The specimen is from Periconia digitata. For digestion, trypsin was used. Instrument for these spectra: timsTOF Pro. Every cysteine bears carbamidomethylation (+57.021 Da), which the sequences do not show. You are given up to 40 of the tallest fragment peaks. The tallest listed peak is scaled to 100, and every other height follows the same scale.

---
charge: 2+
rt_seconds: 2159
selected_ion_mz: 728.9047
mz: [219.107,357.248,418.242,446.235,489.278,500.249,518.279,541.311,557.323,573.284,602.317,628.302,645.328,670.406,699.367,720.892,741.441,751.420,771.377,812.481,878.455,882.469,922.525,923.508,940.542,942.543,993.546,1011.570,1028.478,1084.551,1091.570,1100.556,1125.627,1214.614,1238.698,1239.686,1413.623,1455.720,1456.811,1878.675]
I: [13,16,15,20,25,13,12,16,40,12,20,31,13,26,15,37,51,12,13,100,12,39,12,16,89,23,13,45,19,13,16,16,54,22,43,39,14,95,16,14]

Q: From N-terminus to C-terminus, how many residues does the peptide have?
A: It has 14 residues.

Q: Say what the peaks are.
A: 357.248 is y3; 557.323 is y5; 670.406 is y6; 741.441 is y7; 812.481 is y8; 940.542 is y9; 1011.570 is y10; 1125.627 is y11; 1238.698 is y12; 219.107 is b2; 446.235 is b4; 645.328 is b6; 1100.556 is b11; 922.525 is y9-H2O; 923.508 is y9-NH3; 500.249 is b5-NH3; 628.302 is b6-NH3; 882.469 is b9-H2O; 418.242 is a4

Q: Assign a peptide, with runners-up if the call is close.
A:
1) AFLNAQAALEALPK (confident, 99%)

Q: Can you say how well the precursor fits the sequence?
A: Calculated m/z 728.9116 implies an error of -9.4 ppm.